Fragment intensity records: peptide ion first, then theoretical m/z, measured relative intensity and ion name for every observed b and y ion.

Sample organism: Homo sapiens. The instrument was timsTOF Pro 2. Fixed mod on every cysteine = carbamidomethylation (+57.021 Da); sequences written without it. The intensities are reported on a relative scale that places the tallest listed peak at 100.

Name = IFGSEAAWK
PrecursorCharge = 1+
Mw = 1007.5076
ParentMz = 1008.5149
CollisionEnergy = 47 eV
mz,I(rel),annotation
333.192,100.0,y2
404.229,85.7,y3
475.266,81.6,y4
605.293,77.5,b6
676.330,100.0,b7
748.362,72.5,y7

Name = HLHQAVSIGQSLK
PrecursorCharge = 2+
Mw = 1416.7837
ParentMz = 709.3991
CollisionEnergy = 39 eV
mz,I(rel),annotation
251.150,57.8,b2
347.229,56.5,y3
388.209,46.1,b3
475.287,77.3,y4
516.268,39.6,b4
532.309,46.1,y5
587.305,72.7,b5
645.393,53.2,y6
686.373,100.0,b6
732.425,39.0,y7
773.405,45.5,b7
831.493,72.7,y8
886.489,22.7,b8
902.531,47.4,y9
943.511,63.0,b9
1030.589,59.1,y10
1167.648,66.9,y11

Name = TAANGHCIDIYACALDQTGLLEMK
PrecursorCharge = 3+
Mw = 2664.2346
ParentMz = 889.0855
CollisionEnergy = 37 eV
mz,I(rel),annotation
407.196,45.0,y3
413.187,4.9,b8++
470.701,64.8,b9++
520.280,60.4,y4
608.774,80.2,b11++
609.824,75.8,y11++
644.293,100.0,b12++
689.839,64.8,y12++
690.385,91.2,y6
724.308,84.1,b13++
759.827,77.5,b14++
791.433,37.4,y7
806.889,50.5,y14++
825.367,22.0,b8
863.431,33.0,y15++
919.492,62.1,y8
940.394,40.6,b9
988.435,20.9,b18++
1034.519,46.7,y9
1053.478,55.5,b10
1057.502,51.1,y18++
1147.603,51.1,y10
1154.542,17.0,y20++
1194.552,57.7,b22++
1211.564,56.1,y21++
1216.542,43.4,b11
1218.640,38.5,y11
1287.579,25.3,b12
1378.671,20.3,y12

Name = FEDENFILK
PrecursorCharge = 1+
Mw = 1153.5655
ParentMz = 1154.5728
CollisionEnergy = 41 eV
mz,I(rel),annotation
373.281,46.6,y3
392.145,66.9,b3
520.349,55.8,y4
634.392,42.9,y5
635.231,42.9,b5
763.435,79.7,y6
782.299,60.1,b6
878.462,100.0,y7
1008.467,69.3,b8

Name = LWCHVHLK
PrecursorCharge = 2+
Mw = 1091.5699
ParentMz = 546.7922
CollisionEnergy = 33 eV
mz,I(rel),annotation
397.256,89.8,y3
496.324,100.0,y4
597.260,38.0,b4
633.383,50.2,y5
696.329,50.2,b5
793.414,51.0,y6
833.388,39.6,b6
979.493,40.8,y7

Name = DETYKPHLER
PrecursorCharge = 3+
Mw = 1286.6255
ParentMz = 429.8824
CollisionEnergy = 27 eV
mz,I(rel),annotation
304.162,22.8,y2
326.182,51.7,y5++
346.124,49.8,b3
390.230,22.3,y6++
417.246,60.2,y3
471.761,35.9,y7++
492.743,27.4,b8++
522.285,17.0,y8++
554.305,41.7,y4
651.357,100.0,y5
779.452,48.5,y6
942.516,12.6,y7

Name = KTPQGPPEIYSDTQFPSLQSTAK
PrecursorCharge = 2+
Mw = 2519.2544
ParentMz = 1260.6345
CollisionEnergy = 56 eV
mz,I(rel),annotation
534.288,69.3,y5
609.336,72.8,b6
647.372,9.6,y6
831.457,89.5,y8
835.431,100.0,b8
978.525,63.1,y9
1106.584,44.7,y10
1111.578,43.0,b10
1207.632,57.0,y11
1409.691,84.2,y13
1572.754,7.9,y14

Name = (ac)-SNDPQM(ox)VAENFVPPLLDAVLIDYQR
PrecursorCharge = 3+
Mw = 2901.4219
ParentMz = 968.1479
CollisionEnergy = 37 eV
mz,I(rel),annotation
581.268,26.9,y4
694.352,31.7,y5
708.398,25.9,y12++
756.925,100.0,y13++
806.459,39.2,y14++
807.436,29.6,y6
906.504,6.5,y7
977.541,27.9,y8
1092.568,11.3,y9
1205.652,10.1,y10
1318.737,17.8,y11
1415.789,23.4,y12
1512.842,23.4,y13